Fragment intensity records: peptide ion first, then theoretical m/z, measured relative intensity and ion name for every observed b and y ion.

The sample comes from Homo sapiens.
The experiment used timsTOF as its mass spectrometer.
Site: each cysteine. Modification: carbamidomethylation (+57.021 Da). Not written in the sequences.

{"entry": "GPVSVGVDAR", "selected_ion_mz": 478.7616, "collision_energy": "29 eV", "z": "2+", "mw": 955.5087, "peak_list": [[246.156, 362, "y2"], [254.150, 51, "b3"], [341.182, 74, "b4"], [361.183, 66, "y3"], [440.250, 30, "b5"], [460.251, 129, "y4"], [517.273, 933, "y5"], [596.340, 42, "b7"], [616.341, 89, "y6"], [703.373, 1000, "y7"], [802.442, 502, "y8"]]}

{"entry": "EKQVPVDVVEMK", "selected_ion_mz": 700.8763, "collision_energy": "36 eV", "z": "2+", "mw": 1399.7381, "peak_list": [[258.145, 314, "b2"], [278.153, 444, "y2"], [386.203, 488, "b3"], [485.272, 1000, "b4"], [506.264, 174, "y4"], [582.325, 343, "b5"], [605.333, 324, "y5"], [720.360, 290, "y6"], [796.420, 188, "b7"], [819.428, 203, "y7"], [895.488, 261, "b8"], [916.481, 903, "y8"], [994.557, 121, "b9"], [1015.549, 517, "y9"], [1143.608, 377, "y10"]]}

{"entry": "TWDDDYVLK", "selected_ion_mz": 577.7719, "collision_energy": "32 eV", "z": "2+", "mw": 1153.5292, "peak_list": [[637.356, 327, "y5"], [752.383, 1000, "y6"], [796.278, 505, "b6"], [867.409, 386, "y7"], [1053.489, 495, "y8"]]}

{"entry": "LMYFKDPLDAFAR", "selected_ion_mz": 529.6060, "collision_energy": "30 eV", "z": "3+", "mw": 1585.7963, "peak_list": [[245.132, 878, "b2"], [393.224, 967, "y3"], [395.216, 878, "y7++"], [408.195, 862, "b3"], [464.262, 406, "y4"], [516.777, 780, "y9++"], [555.264, 504, "b4"], [579.289, 797, "y5"], [671.331, 390, "b11++"], [671.843, 577, "y11++"], [692.373, 317, "y6"], [737.363, 358, "y12++"], [789.425, 1000, "y7"], [904.452, 439, "y8"], [1032.547, 504, "y9"], [1179.616, 439, "y10"]]}

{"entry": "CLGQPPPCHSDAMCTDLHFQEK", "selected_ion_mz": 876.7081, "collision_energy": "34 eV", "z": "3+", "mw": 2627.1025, "peak_list": [[459.202, 568, "b4"], [654.789, 1000, "y10++"], [690.308, 451, "y11++"], [1085.461, 259, "y18++"], [1178.001, 463, "y20++"]]}

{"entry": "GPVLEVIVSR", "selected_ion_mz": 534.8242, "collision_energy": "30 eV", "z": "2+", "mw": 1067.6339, "peak_list": [[254.150, 367, "b3"], [262.151, 127, "y2"], [361.219, 123, "y3"], [367.234, 257, "b4"], [474.303, 719, "y4"], [496.277, 233, "b5"], [573.372, 490, "y5"], [595.345, 84, "b6"], [702.414, 331, "y6"], [708.429, 123, "b7"], [815.499, 1000, "y7"], [914.567, 445, "y8"]]}